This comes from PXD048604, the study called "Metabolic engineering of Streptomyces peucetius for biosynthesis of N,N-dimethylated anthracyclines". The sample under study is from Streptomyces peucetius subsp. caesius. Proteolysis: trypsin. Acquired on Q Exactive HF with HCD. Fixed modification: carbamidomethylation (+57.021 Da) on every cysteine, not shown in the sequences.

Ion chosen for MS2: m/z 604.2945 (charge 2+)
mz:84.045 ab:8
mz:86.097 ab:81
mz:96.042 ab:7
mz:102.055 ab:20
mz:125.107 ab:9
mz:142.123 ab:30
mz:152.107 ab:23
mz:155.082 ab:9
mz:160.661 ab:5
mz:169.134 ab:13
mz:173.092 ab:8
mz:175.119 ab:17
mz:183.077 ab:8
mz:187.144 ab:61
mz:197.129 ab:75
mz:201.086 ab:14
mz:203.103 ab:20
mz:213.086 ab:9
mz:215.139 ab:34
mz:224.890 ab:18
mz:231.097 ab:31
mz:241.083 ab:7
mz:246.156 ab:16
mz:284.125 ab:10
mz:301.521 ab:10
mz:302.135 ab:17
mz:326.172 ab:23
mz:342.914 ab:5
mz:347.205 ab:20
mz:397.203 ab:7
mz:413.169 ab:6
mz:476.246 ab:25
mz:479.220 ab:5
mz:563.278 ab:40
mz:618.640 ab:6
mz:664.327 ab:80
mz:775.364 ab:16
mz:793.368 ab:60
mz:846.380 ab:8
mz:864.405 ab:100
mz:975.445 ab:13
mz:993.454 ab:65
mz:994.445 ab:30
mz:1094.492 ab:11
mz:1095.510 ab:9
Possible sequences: {"LTEAETSETAR": 0.99}
Chemical formula: C48H82N14O22
Theoretical neutral mass: 1206.5728 Da
Precursor error: +1.4 ppm
Explained intensity: 83%
Bonds covered: 10 of 10
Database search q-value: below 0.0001
Precursor neutral mass: 1206.574 Da
Stretches of unproven order: none
Ions assigned:
* 84.045 = imm(E-H2O)
* 86.097 = imm(L/I)
* 102.055 = imm(E)
* 155.082 = internal-TA-H2O
* 173.092 = internal-TA
* 175.119 = y1
* 183.077 = internal-EA-H2O
* 187.144 = a2
* 197.129 = b2-H2O
* 201.086 = internal-EA
* 203.103 = internal-TE-CO
* 213.086 = internal-TE-H2O
* 215.139 = b2
* 231.097 = internal-TE
* 246.156 = y2
* 284.125 = internal-TEA-H2O
* 302.135 = internal-TEA
* 326.172 = b3-H2O
* 347.205 = y3
* 397.203 = b4-H2O
* 476.246 = y4
* 563.278 = y5
* 664.327 = y6
* 775.364 = y7-H2O
* 793.368 = y7
* 864.405 = y8
* 975.445 = y9-H2O
* 993.454 = y9
* 1094.492 = y10